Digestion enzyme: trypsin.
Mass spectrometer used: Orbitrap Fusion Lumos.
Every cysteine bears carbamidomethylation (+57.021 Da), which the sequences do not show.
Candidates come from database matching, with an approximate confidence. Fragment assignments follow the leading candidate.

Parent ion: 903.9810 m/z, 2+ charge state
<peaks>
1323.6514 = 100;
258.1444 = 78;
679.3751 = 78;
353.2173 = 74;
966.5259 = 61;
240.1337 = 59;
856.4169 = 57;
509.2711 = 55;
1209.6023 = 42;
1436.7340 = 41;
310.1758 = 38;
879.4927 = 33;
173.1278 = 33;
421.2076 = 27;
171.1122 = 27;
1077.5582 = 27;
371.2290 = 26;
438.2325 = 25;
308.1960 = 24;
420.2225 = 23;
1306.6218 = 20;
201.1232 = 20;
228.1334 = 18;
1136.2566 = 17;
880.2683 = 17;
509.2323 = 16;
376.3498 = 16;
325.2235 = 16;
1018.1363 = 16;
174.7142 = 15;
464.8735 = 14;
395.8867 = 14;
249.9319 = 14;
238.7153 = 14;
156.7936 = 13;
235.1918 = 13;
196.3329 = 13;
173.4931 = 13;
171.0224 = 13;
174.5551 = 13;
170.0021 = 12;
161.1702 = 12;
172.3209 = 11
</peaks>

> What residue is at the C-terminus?
Lysine [K].

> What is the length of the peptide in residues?
17 amino acid residues.

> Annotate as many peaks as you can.
310.18	y2 +YK
438.23	y3 +Q
509.27	y4 +A
679.38	y6 +GL
879.49	y8 +SL
966.53	y9 +S
1209.60	y11 +DQ
1323.65	y12 +N
1436.73	y13 +L
171.11	b2 +GI
258.14	b3 +S
371.23	b4 +I
420.22	y3-H2O
421.21	y3-NH3
1077.56	y10-NH3
1306.62	y12-NH3
240.13	b3-H2O
353.22	b4-H2O
173.13	internal IS-CO
201.12	internal IS
228.13	internal LN

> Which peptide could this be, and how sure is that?
GISILNDQSSLGLAQYK
Chance of being right: 99%

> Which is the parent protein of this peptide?
Signal peptide peptidase A, SppA, 67K type (Fjoh_1718, A5FJ70), residues 95 to 111.